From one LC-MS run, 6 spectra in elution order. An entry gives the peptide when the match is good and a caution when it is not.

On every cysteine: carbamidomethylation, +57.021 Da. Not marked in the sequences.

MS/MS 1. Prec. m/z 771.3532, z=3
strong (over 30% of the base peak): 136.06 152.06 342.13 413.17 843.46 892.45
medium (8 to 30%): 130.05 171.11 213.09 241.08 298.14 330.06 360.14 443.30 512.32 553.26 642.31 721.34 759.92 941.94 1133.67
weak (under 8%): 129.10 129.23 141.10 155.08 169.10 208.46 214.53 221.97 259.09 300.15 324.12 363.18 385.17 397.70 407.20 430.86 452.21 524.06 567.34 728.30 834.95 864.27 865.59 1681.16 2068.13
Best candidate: [Acetyl]-SETAPAETAT[Phospho]PAPVEKS[Phospho]PAKK (likely, 80%); or [Acetyl]-SETAPAET[Phospho]ATPAPVEKS[Phospho]PAKK (long shot, 10%)
Fragment assignments, taking the likeliest candidate: 342.13 [b3-H2O], 413.17 [b4-H2O], 892.45 [y17-H3PO4^2], 241.08 [b2-H2O], 443.30 [y4], 1133.67 [y11-H3PO4], 298.14 [PAE internal], 360.14 [b3], 130.05 [b1], 512.32 [y5-H3PO4], 169.10 [AP internal], 259.09 [b2], 567.34 [y11-H3PO4^2], 129.10 [y1-H2O], 728.30 [b7], 141.10 [AP-CO internal]

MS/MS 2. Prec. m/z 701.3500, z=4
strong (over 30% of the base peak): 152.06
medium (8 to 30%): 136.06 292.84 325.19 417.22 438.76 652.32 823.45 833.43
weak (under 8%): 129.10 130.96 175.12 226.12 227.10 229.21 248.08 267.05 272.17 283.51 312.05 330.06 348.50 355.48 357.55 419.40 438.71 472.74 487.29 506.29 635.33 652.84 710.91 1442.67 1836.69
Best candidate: RRPGAQPLPPPPPSQS[Phospho]PEPTEPHPR (likely, 70%); or RRPGAQPLPPPPPS[Phospho]QSPEPTEPHPR (long shot, 20%)
Fragment assignments, taking the likeliest candidate: 438.76 [b8^2], 833.43 [y7], 325.19 [b9^3], 292.84 [b8^3], 417.22 [y7^2], 823.45 [b16-H3PO4^2], 506.29 [y4], 357.55 [b10^3], 226.12 [PGA internal], 487.29 [b9^2], 272.17 [y2], 635.33 [y5], 175.12 [y1]

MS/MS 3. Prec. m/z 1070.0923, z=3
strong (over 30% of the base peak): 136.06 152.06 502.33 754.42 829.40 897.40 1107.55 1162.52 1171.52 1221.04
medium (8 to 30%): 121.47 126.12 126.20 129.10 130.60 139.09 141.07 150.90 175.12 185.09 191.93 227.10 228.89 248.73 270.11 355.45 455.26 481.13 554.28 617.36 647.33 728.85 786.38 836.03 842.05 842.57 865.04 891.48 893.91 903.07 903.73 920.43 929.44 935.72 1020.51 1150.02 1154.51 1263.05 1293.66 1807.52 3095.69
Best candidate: GT[Phospho]EPSTDGETS[Phospho]EAESNYSVSEHHDTILR (long shot, 15%); or GT[Phospho]EPS[Phospho]TDGETSEAESNYSVSEHHDTILR (long shot, 15%); or GT[Phospho]EPST[Phospho]DGETSEAESNYSVSEHHDTILR (long shot, 10%); or GT[Phospho]EPSTDGET[Phospho]SEAESNYSVSEHHDTILR (long shot, 10%)
Fragment assignments, taking the likeliest candidate: 829.40 [y14^2], 754.42 [y6], 1107.55 [y9], 502.33 [y4], 891.48 [y7], 1293.66 [y11], 270.11 [b3-H3PO4], 617.36 [y5], 554.28 [y9^2], 929.44 [y16^2], 1020.51 [y8], 893.91 [y15^2], 141.07 [b2-H3PO4], 647.33 [y11^2], 728.85 [y12^2], 175.12 [y1], 920.43 [y16-H2O^2], 227.10 [EP internal], 185.09 [PS internal]

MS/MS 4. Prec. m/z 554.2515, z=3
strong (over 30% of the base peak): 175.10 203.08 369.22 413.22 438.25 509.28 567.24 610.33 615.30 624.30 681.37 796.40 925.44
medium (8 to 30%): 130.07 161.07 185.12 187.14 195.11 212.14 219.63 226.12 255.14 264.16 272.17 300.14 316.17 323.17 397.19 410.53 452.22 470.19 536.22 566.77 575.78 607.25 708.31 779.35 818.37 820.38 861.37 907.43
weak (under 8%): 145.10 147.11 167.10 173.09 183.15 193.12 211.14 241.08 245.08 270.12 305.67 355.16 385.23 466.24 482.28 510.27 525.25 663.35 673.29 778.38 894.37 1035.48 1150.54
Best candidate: MALPPQEDATAS[Phospho]PPR (near certain, 99%)
Fragment assignments: 369.22 [y3], 509.28 [y5-H3PO4], 203.08 [b2], 624.30 [y12-H3PO4^2], 610.33 [y6-H3PO4], 567.24 [y10-H2O^2], 681.37 [y7-H3PO4], 438.25 [y4-H3PO4], 925.44 [y9-H3PO4], 413.22 [b4], 796.40 [y8-H3PO4], 316.17 [b3], 323.17 [PPQ internal], 226.12 [PQ internal], 575.78 [y11-H3PO4^2], 452.22 [PPQE internal], 195.11 [PP internal], 708.31 [y6], 255.14 [y2-NH3], 470.19 [PQED internal], 607.25 [y5], 536.22 [y4], 272.17 [y2], 219.63 [y4-H3PO4^2], 185.12 [y3^2], 355.16 [PQE internal], 173.09 [AT internal], 245.08 [ED internal], 894.37 [y8], 1150.54 [y11-H3PO4], 305.67 [y6-H3PO4^2], 145.10 [AT-CO internal], 183.15 [LP-CO internal], 211.14 [LP internal], 673.29 [y12^2], 482.28 [a5], 510.27 [b5], 385.23 [a4]

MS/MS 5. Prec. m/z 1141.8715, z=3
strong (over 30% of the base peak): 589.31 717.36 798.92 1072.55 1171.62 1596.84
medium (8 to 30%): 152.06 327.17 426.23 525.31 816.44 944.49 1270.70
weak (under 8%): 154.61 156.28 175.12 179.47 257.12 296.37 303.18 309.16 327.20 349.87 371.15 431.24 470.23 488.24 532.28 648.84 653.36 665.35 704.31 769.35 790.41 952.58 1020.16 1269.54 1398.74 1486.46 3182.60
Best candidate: ASETVSEAS[Phospho]PGSTASQTGVPTQVVQQVQGTQQR (likely, 70%)
Fragment assignments: 1596.84 [y14], 717.36 [y6], 589.31 [y5], 1171.62 [y10], 1072.55 [y9], 798.92 [y14^2], 944.49 [y8], 816.44 [y7], 426.23 [VPTQ internal], 327.17 [PTQ internal], 525.31 [PTQVV internal], 1270.70 [y11], 431.24 [y3], 790.41 [y14-NH3^2], 488.24 [b5], 309.16 [PTQ-H2O internal], 470.23 [b5-H2O], 371.15 [b4-H2O], 653.36 [PTQVVQ internal], 303.18 [y2], 704.31 [b7], 1398.74 [y12], 532.28 [y4], 175.12 [y1], 327.20 [QVV internal], 257.12 [QQ internal]

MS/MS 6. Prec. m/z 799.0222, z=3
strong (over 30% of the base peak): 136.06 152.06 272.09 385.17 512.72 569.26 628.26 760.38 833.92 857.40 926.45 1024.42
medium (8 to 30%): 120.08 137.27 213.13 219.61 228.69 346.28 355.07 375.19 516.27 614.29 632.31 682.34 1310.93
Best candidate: DSSIIDPGTEQDLPS[Phospho]PENSSVK (toss-up, 55%)
Fragment assignments: 926.45 [y9-H3PO4], 272.09 [b3-H2O], 512.72 [y9^2], 385.17 [b4-H2O], 1024.42 [y9], 760.38 [y7], 569.26 [y10^2], 516.27 [b5]

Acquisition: The sample analysed here came from Homo sapiens. Sample conditions: strain: Nalm-6; material: leukaemia cells isolated from co-culture; health: acute lymphoblastic leukaemia; medium: RPMI 1640 with 10% FBS; extract: phosphopeptides (TiO2 enrichment). Peptides were produced with trypsin as the protease. Spectra were acquired on Q Exactive.